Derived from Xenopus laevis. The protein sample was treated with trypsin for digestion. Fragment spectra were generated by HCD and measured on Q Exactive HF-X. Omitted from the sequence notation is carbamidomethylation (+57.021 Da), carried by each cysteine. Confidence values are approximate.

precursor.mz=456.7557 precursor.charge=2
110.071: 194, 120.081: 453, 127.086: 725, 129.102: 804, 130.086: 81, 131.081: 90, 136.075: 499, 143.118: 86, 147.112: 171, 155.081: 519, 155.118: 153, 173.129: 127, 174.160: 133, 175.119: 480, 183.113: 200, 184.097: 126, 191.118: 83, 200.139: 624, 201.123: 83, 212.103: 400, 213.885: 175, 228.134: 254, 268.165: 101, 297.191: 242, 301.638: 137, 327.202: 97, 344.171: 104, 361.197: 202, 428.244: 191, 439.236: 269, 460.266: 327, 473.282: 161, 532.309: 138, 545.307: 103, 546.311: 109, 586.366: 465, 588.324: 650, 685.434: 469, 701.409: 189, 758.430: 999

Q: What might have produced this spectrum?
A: GPGLQVWR (very strong, 99%)

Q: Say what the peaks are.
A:
* 175.12 = y1
* 361.20 = y2
* 460.27 = y3
* 588.32 = y4
* 701.41 = y5
* 758.43 = y6
* 428.24 = y7++
* 155.08 = b2
* 212.10 = b3
* 344.17 = y2-NH3
* 127.09 = a2
* 200.14 = internal-QV-CO
* 228.13 = internal-QV
* 268.17 = internal-PGL

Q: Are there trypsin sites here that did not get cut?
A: Count: 0.

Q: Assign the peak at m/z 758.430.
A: The peak at m/z 758.430 is assigned to y6, which represents the last 6 residues (GLQVWR), charge 1+.

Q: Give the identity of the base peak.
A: The peak at m/z 758.430 is y6: the last 6 residues (GLQVWR), charge 1+.